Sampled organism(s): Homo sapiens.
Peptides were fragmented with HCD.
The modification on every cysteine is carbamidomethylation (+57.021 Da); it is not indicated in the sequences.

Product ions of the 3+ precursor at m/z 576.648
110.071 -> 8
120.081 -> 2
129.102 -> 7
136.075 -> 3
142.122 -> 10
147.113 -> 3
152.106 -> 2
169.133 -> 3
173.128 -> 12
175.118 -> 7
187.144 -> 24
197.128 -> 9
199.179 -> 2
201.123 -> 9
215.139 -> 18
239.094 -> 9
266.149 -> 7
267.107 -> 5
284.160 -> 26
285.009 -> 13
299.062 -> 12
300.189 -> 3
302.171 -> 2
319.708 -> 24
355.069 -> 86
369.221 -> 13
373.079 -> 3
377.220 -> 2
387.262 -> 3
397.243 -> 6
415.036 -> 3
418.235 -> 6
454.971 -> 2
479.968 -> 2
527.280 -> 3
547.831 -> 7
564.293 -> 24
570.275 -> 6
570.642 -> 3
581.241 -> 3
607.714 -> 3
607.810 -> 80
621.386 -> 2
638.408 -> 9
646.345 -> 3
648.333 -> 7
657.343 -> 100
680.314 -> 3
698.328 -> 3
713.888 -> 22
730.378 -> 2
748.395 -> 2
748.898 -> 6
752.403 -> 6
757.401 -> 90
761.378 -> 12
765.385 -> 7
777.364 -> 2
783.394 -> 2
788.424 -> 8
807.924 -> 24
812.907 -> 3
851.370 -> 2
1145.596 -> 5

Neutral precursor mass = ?
Take the m/z, subtract 1.00728, multiply what remains by 3, and you get 1726.922 Da.

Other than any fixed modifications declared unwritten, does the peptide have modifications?
The answer is no.

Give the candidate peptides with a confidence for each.
1. LTSIVSGTSEDLRPPR (0.99)

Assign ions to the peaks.
int. SI-CO 173.128; y1 175.118; a2 187.144; b2-H2O 197.128; int. SI 201.123; b2 215.139; b3-H2O 284.160; int. SIV 300.189; b3 302.171; y5++ 319.708; y3 369.221; y6++ 377.220; b4-H2O 397.243; y10++ 564.293; precursor-H2O+++ 570.642; y11++ 607.810; y5-NH3 621.386; y5 638.408; y12-H2O++ 648.333; y12++ 657.343; y13++ 713.888; y14-H2O++ 748.395; y14++ 757.401; y15++ 807.924

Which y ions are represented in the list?
y1, y3, y5, y6, y10, y11, y12, y13, y14 and y15.

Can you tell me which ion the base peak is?
The annotation at m/z 657.343 is y12++, which stands for the last 12 residues (VSGTSEDLRPPR), charge 2+.

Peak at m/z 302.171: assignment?
m/z 302.171 is labelled b3, which refers to the first 3 residues (LTS), charge 1+.